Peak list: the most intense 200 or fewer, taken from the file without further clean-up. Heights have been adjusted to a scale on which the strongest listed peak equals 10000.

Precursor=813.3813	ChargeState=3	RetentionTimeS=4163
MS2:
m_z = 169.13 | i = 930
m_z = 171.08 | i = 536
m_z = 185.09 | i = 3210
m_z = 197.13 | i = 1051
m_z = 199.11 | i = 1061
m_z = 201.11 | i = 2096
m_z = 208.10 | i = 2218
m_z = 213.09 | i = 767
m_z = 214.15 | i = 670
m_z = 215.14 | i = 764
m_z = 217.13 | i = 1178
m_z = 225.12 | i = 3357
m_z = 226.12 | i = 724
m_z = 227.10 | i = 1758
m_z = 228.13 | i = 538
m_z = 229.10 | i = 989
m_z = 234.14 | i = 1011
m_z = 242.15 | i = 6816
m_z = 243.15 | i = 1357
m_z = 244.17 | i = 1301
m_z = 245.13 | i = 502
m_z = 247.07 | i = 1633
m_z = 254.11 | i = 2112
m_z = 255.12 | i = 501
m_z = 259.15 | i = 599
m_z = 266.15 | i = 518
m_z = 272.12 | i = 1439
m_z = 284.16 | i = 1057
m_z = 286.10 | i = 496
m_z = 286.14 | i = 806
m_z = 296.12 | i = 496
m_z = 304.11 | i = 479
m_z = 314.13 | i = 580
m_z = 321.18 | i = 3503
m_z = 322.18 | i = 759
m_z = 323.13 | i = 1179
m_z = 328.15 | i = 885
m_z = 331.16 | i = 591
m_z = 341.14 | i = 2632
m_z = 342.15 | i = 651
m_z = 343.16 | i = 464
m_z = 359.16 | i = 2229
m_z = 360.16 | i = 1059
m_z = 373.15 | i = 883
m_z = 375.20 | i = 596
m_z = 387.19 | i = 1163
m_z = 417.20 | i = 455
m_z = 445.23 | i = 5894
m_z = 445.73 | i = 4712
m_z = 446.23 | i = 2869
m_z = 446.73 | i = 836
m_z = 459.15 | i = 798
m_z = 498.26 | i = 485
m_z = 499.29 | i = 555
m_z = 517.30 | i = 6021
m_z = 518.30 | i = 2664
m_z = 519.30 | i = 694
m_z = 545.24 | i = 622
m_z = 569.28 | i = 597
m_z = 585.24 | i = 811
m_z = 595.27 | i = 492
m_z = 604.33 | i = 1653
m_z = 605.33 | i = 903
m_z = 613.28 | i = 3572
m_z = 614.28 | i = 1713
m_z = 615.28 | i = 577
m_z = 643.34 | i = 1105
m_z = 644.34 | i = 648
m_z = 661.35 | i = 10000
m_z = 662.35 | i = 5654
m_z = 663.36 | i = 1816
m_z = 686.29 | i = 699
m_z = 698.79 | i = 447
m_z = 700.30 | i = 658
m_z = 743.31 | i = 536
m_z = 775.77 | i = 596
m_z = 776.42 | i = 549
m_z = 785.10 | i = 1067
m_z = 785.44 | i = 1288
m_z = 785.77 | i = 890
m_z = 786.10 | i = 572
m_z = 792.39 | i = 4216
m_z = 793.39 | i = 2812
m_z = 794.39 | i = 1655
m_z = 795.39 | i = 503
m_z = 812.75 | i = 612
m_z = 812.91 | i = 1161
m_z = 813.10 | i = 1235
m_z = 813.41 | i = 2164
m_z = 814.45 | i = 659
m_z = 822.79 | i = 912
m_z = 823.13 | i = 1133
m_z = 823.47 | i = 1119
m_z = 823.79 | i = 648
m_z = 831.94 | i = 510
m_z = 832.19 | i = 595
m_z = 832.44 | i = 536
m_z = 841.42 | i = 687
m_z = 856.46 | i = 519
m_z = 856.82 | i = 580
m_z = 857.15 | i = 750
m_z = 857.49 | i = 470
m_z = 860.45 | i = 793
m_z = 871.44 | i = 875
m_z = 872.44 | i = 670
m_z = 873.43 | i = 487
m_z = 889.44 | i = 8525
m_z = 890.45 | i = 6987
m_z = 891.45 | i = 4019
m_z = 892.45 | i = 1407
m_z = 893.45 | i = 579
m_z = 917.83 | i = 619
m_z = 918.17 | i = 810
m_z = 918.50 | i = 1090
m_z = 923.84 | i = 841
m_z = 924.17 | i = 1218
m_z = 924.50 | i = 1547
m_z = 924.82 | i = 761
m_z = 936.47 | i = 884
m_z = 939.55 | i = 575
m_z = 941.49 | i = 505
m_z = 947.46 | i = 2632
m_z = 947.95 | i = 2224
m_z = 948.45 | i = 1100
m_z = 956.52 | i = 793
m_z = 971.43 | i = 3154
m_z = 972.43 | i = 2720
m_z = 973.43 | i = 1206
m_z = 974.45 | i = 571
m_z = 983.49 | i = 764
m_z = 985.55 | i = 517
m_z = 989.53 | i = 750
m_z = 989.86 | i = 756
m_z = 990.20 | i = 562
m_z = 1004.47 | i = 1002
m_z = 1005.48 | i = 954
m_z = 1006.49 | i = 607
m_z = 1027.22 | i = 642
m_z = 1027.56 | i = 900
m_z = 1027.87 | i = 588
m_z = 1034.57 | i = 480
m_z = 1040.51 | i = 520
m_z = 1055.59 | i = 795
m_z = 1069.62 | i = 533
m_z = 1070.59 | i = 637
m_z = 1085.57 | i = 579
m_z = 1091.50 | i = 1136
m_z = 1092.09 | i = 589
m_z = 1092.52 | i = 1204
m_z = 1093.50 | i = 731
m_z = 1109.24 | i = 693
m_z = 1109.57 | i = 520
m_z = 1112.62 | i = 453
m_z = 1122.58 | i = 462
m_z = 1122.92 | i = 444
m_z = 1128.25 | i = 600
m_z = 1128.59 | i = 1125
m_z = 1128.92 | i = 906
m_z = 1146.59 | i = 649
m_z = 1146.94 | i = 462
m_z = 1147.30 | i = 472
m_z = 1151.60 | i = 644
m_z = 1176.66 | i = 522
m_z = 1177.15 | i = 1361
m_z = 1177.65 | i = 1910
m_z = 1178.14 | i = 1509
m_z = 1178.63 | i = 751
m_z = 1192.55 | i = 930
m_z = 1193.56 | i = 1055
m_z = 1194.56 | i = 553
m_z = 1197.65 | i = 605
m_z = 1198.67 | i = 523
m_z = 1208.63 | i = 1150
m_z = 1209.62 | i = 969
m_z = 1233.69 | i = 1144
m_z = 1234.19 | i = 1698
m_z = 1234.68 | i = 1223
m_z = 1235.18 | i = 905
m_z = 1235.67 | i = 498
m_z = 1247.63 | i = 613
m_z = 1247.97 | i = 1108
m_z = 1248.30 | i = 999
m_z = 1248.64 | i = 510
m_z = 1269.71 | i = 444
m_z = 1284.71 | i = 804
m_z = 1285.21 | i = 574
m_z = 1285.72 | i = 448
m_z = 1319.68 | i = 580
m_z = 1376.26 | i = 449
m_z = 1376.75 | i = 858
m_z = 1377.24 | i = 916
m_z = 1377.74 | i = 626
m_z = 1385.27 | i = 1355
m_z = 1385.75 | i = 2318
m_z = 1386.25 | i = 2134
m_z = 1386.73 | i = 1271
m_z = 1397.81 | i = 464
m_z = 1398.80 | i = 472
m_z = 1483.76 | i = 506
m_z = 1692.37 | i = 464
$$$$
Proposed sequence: MDINAPDMDVQGPDWHLKMPK
Chance of being right: 90%
PTMs: none
Monoisotopic mass: 2437.1229 Da
Precursor error: -0.3 ppm
Explained intensity: 5%
Backbone bonds with an ion: 7 of 20
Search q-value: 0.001
From protein: AHNAK nucleoprotein (Ahnak, E9Q616)
Precursor neutral mass: 2437.122 Da
Peak identities: 947.46 y16++, 947.95 y16++ isotope, 247.07 b2, 244.17 y2, 1208.63 y10, 948.45 y16++ 2nd isotope, 841.42 y14++, 1151.60 y9, 545.24 b5, 375.20 y3, 974.45 y17-NH3++

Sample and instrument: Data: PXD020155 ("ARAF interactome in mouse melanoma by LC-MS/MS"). Organism: Mus musculus. The sample: strain: NRAS-mutated mouse melanoma cells; material: cultured melanoma cells; medium: HAM F-12 with 10% fetal bovine serum; extract: anti-ARAF immunoprecipitation, on-bead tryptic digest. Proteins were cut into peptides with trypsin. The mass spectrometer used was Q Exactive HF-X, with HCD as the fragmentation method.